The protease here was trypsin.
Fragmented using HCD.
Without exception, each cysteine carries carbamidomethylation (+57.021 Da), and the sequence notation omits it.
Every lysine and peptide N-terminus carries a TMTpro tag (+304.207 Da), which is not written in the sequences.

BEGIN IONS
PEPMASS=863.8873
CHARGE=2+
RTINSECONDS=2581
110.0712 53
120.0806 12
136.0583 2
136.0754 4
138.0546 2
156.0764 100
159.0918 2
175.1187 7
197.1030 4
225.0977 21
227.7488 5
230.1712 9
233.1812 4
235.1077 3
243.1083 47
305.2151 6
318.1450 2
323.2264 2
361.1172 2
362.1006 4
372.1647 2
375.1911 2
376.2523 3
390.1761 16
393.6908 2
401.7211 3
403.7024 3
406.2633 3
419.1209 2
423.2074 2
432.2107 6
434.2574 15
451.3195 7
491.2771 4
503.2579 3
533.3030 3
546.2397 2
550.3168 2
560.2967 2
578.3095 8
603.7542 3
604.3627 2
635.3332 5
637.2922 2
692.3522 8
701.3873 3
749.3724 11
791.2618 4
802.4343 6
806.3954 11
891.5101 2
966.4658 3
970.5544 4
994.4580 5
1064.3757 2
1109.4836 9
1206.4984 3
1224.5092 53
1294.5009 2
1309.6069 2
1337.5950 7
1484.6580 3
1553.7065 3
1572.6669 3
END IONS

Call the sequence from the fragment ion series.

The precursor ion at m/z 863.8873 carries charge 2+, so its neutral mass is 1725.760 Da.

y ions: C-terminus first, starting mass water plus a proton (19.018):
y1 156.0764: +137.0586 = H
y2 243.1083: +87.0319 = S
y3 390.1761: +147.0678 = F
y4 503.2579: +113.0818 = L/I
Last y ion to whole peptide (MH+): 1223.51 = a stretch that the mass alone does not identify

Starting from a proton (1.007), the b series reads from the N-terminus:
b1 434.2574: +433.2501 = E with the terminal +304.21
b2 491.2771: +57.0197 = G
b3 578.3095: +87.0324 = S
b4 635.3332: +57.0237 = G
b5 692.3522: +57.0190 = G
b6 749.3724: +57.0202 = G
b7 806.3954: +57.0230 = G
b9 994.4580: +188.0626 = a gap consistent with G + M, or S + T
b10 1109.4836: +115.0256 = D
b11 1224.5092: +115.0256 = D
b12 1337.5950: +113.0858 = L/I
b13 1484.6580: +147.0630 = F
What is left from the last b ion to MH+ less water: 224.10 = a gap consistent with H + S

These singly charged ions give only part of the sequence: EGSGGGG[188.0626 Da]DDLFSH. I and L are not distinguished.

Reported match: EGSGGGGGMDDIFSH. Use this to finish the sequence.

GM weighs 188.062, for the gap of 188.0626.
Whole peptide: calculated 1725.759 Da, measured 1725.760.

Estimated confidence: 0.99
Explained peaks:
  156.0764 y1
  243.1083 y2
  390.1761 y3
  503.2579 y4
  434.2574 b1
  491.2771 b2
  578.3095 b3
  635.3332 b4
  692.3522 b5
  749.3724 b6
  806.3954 b7
  994.4580 b9
  1109.4836 b10
  1224.5092 b11
  1337.5950 b12
  1484.6580 b13
  225.0977 y2-H2O
  372.1647 y3-H2O
  560.2967 b3-H2O
  1206.4984 b11-H2O
  406.2633 a1
  550.3168 a3
  966.4658 a9
  1309.6069 a12
  235.1077 FS internal
  361.1172 GGMD internal
  362.1006 MDD internal
  419.1209 GMDD internal
  110.0712 Imm-H
  120.0806 Imm-F
  305.2151 whole tag